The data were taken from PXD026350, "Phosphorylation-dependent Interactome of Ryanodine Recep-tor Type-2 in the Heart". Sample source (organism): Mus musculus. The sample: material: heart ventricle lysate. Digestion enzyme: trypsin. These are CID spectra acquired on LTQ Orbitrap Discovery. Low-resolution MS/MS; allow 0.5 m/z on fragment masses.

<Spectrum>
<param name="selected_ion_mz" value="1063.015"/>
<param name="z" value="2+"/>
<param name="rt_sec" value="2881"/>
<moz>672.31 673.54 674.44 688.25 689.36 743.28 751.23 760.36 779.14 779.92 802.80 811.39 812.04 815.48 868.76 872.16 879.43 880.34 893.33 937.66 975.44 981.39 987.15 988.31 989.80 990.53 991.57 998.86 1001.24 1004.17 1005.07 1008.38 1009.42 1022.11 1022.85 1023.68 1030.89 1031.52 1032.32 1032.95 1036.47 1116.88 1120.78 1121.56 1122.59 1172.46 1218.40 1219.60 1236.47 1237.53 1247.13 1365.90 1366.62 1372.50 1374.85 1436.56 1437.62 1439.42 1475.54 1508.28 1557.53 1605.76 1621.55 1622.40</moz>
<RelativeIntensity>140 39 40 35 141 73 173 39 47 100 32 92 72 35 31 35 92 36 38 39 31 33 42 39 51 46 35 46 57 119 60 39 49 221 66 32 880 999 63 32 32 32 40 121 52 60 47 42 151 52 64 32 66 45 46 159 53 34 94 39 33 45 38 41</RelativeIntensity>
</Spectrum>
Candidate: [+57.0215]-AFLDNAAEDLEKTM[+15.9949]ENLK, 85%
Share of listed intensity explained: 32%; Cleavages seen: 9 of 17; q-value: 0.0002; Neutral mass: 2124.015 Da; Stretches of unproven order: A1-D4, N5-A6, M14-K18
Annotated peaks: 751.23 (y6) | 879.43 (y7) | 1008.38 (y8) | 1121.56 (y9) | 1236.47 (y10) | 1436.56 (y12) | 1621.55 (y14) | 811.39 (y14++) | 689.36 (b6) | 760.36 (b7) | 1004.17 (b9) | 1475.54 (b13) | 672.31 (b6-NH3) | 743.28 (b7-NH3) | 872.16 (b8-NH3) | 880.34 (y7 M+1) | 1005.07 (b9 M+1) | 1122.59 (y9 M+1) | 1237.53 (y10 M+1) | 1437.62 (y12 M+1) | 1622.40 (y14 M+1)